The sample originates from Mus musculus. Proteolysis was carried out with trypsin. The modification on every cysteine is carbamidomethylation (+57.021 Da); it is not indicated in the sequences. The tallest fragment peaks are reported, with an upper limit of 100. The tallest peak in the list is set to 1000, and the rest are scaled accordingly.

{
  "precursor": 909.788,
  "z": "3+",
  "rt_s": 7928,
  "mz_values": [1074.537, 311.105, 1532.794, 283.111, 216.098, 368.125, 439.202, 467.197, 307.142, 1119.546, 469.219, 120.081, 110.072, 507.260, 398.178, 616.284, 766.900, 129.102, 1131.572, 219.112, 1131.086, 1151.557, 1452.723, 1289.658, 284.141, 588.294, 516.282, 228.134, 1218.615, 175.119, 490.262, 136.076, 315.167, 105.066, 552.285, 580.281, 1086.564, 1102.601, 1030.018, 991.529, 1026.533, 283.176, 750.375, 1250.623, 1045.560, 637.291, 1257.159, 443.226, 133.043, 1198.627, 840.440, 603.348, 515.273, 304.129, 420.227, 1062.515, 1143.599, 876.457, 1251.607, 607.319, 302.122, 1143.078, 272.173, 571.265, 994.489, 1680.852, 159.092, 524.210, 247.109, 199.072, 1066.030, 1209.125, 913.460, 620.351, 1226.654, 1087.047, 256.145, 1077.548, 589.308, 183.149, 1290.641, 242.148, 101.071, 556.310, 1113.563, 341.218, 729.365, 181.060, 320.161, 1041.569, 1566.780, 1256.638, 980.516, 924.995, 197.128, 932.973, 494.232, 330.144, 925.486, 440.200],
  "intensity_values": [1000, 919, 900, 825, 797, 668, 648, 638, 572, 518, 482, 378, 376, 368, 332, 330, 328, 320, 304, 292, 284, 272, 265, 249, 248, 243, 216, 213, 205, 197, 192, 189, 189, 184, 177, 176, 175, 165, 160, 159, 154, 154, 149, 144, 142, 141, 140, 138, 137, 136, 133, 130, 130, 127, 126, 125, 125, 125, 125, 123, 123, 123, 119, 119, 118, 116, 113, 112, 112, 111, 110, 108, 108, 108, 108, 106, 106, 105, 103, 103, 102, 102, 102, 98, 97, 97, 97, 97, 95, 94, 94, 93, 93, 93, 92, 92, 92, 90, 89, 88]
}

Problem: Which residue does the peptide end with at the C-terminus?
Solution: K, that is, lysine.

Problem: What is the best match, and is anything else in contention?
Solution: M(+15.99)YGVLPWNAFPGKVCGSNLLSICK
Conf.: almost certain, 99%

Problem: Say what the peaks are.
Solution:
immonium F: 120.081
y1-H2O: 129.102
immonium C(cam): 133.043
immonium Y: 136.076
immonium W: 159.092
b2-CH4SO: 247.109
a2: 283.111
internal-PGK: 283.176
b3-CH4SO: 304.129
y2: 307.142
b2: 311.105
internal-SNL: 315.167
internal-YGV: 320.161
internal-NLL: 341.218
b3: 368.125
y3: 420.227
a4: 439.202
b4: 467.197
internal-PWNA: 469.219
y4: 507.260
b5-CH4SO: 516.282
a5: 552.285
b5: 580.281
internal-PWNAF: 616.284
y5: 620.351
y14²⁺: 766.900
y15²⁺: 840.440
b8-CH4SO: 913.460
y17²⁺: 932.973
y9: 991.529
y19-NH3²⁺: 1066.030
y19²⁺: 1074.537
y20²⁺: 1131.086
y10: 1151.557
y22²⁺: 1209.125
y11: 1250.623
y14: 1532.794

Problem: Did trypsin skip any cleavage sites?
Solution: Number missed: 1, directly after K13.

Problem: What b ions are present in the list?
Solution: b2, b3, b4 and b5.